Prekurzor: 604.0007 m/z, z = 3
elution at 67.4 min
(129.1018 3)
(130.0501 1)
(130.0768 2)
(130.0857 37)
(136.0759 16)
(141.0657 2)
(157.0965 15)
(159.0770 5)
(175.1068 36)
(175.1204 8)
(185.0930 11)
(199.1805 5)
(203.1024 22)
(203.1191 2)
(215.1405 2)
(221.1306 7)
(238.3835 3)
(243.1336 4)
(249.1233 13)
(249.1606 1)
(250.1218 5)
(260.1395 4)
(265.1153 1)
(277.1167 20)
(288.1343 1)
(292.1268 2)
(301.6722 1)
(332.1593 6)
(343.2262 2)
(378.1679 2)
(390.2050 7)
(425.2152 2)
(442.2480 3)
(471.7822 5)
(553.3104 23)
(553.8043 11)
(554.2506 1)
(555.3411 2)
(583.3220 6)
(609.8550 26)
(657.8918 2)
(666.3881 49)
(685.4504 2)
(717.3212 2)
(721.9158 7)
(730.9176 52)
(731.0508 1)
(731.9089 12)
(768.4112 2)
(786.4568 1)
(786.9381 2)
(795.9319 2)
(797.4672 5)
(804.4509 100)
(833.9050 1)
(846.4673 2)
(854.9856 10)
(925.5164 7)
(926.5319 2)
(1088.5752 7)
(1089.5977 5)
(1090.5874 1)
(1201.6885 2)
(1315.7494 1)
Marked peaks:
  175.1204 y1 +R
  685.4504 y5
  343.2262 y5++
  471.7822 y7++ +QE
  553.3104 y8++ +Y
  609.8550 y9++ +I
  666.3881 y10++ +L
  730.9176 y11++ +E
  804.4509 y12++ +F
  854.9856 y13++ +T
  203.1024 b2 +TT
  442.2480 y3-NH3
  555.3411 y4-NH3
  797.4672 y6-NH3
  925.5164 y7-NH3
  1088.5752 y8-NH3
  1201.6885 y9-NH3
  657.8918 y10-NH3++
  721.9158 y11-H2O++
  795.9319 y12-NH3++
  846.4673 y13-NH3++
  185.0930 b2-H2O
  332.1593 b3-H2O
  175.1068 a2
  215.1405 internal-EL-CO
  221.1306 internal-TF-CO
  243.1336 internal-EL
  249.1233 internal-TF
  378.1679 internal-TFE
  390.2050 internal-FEL
  136.0759 immonium Y
Candidate peptides:
#1 TTFELIYQELLQRR | very high, 99%
Molecular formula: C82H132N22O24
Theoretical neutral mass: 1808.9785 Da
Error: +1.0 ppm
Explained intensity: 73%
Bond coverage: 9 of 13
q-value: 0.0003
Order not shown by the fragments: Q8-E9, L10-R13

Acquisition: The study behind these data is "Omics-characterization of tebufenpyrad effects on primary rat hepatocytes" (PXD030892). The origin of the sample is Rattus norvegicus. The proteins underwent trypsin digestion. The measurements were made on Q Exactive.